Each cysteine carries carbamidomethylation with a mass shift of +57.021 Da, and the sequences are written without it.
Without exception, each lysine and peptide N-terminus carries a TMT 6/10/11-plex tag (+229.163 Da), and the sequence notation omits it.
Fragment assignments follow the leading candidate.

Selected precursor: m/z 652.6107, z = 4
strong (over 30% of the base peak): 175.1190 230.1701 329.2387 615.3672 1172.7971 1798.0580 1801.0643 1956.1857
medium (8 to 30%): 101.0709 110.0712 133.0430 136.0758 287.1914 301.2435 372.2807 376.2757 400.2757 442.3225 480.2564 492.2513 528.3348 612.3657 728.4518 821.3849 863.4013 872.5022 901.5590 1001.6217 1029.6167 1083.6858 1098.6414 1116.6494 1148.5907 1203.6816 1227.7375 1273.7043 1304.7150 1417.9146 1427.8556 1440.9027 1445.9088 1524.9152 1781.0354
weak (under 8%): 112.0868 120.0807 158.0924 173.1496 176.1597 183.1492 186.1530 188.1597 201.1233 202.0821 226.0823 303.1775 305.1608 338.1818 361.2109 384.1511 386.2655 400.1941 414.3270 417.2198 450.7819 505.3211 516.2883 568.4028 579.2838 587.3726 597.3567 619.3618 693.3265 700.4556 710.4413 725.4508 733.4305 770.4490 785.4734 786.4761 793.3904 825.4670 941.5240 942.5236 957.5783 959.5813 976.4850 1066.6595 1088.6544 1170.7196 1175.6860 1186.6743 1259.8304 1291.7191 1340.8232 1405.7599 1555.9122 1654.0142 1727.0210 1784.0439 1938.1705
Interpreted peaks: 376.2757 -> y1+ +K | 733.4305 -> y4+ +EEV | 1427.8556 -> y8+ | 1524.9152 -> y9+ +P | 361.2109 -> b1+ +M | 492.2513 -> b2+ +M | 579.2838 -> b3+ +S | 693.3265 -> b4+ +N | 821.3849 -> b5+ +Q | 793.3904 -> a5+ | 101.0709 -> Q immonium | 110.0712 -> H immonium | 136.0758 -> Y immonium | 230.1701 -> intact tag
Assignment: MMSNQYVPVKTHEEVK - 90%
PTMs: only the fixed ones
Error: -1.2 ppm
Intensity explained: 20%
Cleavages seen: 9 of 15
Species: Homo sapiens
Precursor neutral mass: 2606.414 Da
Order taken from the database: Y6-V7, V9-H12, E13-V15

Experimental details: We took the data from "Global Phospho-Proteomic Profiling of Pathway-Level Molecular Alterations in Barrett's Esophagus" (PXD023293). The sample was taken from Homo sapiens. Sample conditions: material: esophageal biopsy; multiplexed: Barrett's esophagus, paired adjacent normal and non-Barrett's control biopsies. Digestion of the proteins employed trypsin. Data acquired on Q Exactive HF-X. The software merged each recognised isotope cluster into one peak at charge 1.